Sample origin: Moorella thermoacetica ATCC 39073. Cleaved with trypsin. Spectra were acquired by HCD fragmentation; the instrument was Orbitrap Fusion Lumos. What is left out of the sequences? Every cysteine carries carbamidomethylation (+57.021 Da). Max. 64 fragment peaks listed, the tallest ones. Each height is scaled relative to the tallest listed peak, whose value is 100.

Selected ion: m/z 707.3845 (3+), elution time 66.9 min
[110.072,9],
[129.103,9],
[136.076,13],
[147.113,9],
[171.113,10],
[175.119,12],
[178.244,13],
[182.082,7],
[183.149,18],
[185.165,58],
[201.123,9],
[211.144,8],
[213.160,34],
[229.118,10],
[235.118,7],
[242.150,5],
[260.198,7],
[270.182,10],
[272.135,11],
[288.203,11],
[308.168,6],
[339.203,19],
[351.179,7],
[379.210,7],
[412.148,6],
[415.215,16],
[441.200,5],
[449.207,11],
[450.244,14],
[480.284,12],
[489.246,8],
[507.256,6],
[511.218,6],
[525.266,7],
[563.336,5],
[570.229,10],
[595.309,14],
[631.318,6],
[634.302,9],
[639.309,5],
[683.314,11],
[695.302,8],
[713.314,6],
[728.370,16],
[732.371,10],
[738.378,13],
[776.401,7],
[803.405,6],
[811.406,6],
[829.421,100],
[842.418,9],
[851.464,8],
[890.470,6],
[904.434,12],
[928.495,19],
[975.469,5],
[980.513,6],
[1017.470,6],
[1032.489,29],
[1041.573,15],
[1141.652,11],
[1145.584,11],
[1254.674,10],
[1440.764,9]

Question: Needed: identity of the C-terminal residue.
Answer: Lysine, i.e. K.

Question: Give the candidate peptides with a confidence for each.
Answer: IVEPIQGEGGVIVPHDGYLK - confident

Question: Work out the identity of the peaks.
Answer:
ion	m/z
imm. H	110.07
y1-H2O	129.10
imm. Y	136.08
y1	147.11
PI-CO internal	183.15
a2	185.17
VE-CO internal	201.12
PI internal	211.14
b2	213.16
VE internal	229.12
PH internal	235.12
IQ internal	242.15
y2	260.20
GVI internal	270.18
PIQ internal	339.20
y7^2	415.22
DGYL internal	449.21
y4	480.28
PIQGE internal	525.27
PHDGY internal	570.23
y5	595.31
PHDGYL internal	683.31
y6	732.37
y15-NH3^2	776.40
y7-H2O	811.41
y7	829.42
y8	928.50
b10	980.51
y9	1041.57
y12	1254.67
y14	1440.76

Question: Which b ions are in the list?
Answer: b2 and b10.

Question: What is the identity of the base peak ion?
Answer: Ion: y7. m/z: 829.421. Corresponds to the last 7 residues (PHDGYLK), charge 1+.